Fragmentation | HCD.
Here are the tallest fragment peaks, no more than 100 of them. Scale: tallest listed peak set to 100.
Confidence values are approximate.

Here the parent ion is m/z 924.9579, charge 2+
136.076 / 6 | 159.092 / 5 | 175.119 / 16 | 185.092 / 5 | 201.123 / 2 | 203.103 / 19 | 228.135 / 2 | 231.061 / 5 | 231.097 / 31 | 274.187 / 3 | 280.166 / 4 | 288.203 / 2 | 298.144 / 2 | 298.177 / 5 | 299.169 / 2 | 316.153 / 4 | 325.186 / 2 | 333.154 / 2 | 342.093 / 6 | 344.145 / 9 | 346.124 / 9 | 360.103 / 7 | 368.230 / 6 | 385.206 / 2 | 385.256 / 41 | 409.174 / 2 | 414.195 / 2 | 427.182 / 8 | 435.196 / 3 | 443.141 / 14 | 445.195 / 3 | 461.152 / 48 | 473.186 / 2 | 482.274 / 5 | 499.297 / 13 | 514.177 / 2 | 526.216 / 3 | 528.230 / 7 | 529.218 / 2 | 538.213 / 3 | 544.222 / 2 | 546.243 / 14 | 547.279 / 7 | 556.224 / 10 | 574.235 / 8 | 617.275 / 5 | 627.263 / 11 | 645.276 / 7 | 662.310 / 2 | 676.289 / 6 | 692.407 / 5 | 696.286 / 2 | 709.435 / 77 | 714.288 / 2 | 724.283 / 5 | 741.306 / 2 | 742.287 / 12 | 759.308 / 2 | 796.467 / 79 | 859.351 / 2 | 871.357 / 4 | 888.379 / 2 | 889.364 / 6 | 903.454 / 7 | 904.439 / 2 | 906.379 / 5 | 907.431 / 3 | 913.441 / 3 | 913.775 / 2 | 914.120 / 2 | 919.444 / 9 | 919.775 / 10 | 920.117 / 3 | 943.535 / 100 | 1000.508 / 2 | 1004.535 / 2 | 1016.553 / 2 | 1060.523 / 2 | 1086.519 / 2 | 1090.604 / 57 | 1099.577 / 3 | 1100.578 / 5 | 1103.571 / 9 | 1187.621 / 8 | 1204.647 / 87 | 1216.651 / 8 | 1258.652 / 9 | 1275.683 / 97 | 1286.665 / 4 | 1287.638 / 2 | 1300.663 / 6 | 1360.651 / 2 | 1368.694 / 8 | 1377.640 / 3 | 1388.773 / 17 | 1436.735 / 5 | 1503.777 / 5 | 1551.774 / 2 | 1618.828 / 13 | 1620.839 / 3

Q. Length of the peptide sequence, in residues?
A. 16 amino acid residues.

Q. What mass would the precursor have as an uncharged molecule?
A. The value is 1847.901 Da, the product of (m/z − 1.00728) and 2.

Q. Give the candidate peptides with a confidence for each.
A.
1. TEN(deam)DIANFFSPLNPIR - 99%

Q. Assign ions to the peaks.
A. 943.54 -> y8 | 1275.68 -> y11 | 1204.65 -> y10 | 796.47 -> y7 | 709.44 -> y6 | 1090.60 -> y9 | 461.15 -> b4 | 385.26 -> y3 | 231.10 -> b2 | 203.10 -> a2 | 1388.77 -> y12 | 175.12 -> y1 | 443.14 -> b4-H2O | 546.24 -> a5 | 499.30 -> y4 | 1618.83 -> y14 | 742.29 -> b7-NH3 | 627.26 -> b6-H2O | 556.22 -> b5-H2O | 1258.65 -> y11-NH3 | 344.15 -> internal N(deam)DI | 346.12 -> b3 | 574.24 -> b5 | 1187.62 -> y10-NH3 | 360.10 -> internal EN(deam)D | 645.28 -> b6 | 342.09 -> internal EN(deam)D-H2O | 368.23 -> y3-NH3 | 889.36 -> b8-NH3 | 185.09 -> internal SP | 231.06 -> internal N(deam)D | 298.18 -> internal SPL | 692.41 -> y6-NH3 | 617.28 -> a6 | 906.38 -> b8 | 482.27 -> y4-NH3 | 280.17 -> internal SPL-H2O | 473.19 -> internal EN(deam)DI | 333.15 -> internal ANF | 741.31 -> b7-H2O | 288.20 -> y2 | 299.17 -> internal IAN | 888.38 -> b8-H2O | 759.31 -> b7 | 228.14 -> internal LN | 414.20 -> internal DIAN | 325.19 -> internal PLN

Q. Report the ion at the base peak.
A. Identity of m/z 943.535: y8 - the last 8 residues (FSPLNPIR), charge 1+.

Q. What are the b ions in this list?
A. b2, b3, b4, b5, b6, b7 and b8.

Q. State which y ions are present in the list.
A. y1, y2, y3, y4, y6, y7, y8, y9, y10, y11, y12 and y14.

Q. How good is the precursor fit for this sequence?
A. Theoretical m/z 924.9600; mass error -2.2 ppm.